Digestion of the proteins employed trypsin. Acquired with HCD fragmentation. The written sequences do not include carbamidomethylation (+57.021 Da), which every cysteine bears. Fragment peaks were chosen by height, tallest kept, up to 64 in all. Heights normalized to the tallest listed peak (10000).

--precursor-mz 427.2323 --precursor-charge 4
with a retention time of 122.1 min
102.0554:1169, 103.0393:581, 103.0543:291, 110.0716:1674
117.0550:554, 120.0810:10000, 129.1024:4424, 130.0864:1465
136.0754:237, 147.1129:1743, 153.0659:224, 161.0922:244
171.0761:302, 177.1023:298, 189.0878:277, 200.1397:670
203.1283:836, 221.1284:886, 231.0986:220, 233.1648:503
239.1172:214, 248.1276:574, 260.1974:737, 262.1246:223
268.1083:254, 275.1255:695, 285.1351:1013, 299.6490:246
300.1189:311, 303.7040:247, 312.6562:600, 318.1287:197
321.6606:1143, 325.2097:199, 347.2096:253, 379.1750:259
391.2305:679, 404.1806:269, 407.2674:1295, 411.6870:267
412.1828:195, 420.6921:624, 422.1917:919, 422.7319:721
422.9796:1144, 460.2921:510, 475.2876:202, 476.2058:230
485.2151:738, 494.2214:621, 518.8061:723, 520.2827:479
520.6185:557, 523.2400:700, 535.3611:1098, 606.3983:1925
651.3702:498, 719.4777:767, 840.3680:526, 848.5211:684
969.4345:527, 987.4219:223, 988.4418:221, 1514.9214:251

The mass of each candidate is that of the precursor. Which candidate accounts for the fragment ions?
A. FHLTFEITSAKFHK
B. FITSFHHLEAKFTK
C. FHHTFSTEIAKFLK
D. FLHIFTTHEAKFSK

C

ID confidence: confident
Assignments:
102.06: immonium E
110.07: immonium H
120.08: immonium F
129.10: y1-H2O
130.09: y1-NH3
147.11: y1
161.09: internal ST-CO
171.08: internal ST-H2O
189.09: internal ST
200.14: internal AK
231.10: internal TE
260.20: y2
262.12: b4++
275.13: internal HH
285.14: b2
300.12: internal STE-H2O
303.70: y5++
318.13: internal STE
347.21: internal AKF
379.18: b6++
404.18: b3-H2O
407.27: y3
420.69: b7-H2O++
422.19: b3
422.73: precursor-H2O++++
422.98: precursor-NH3++++
460.29: internal IAKF
475.29: y8++
485.22: b8-H2O++
494.22: b8++
518.81: y9++
520.28: y13+++
520.62: y13+++ iso1
523.24: b4
535.36: y4
606.40: y5
719.48: y6
840.37: b7-H2O
848.52: y7
969.43: b8-H2O
987.42: b8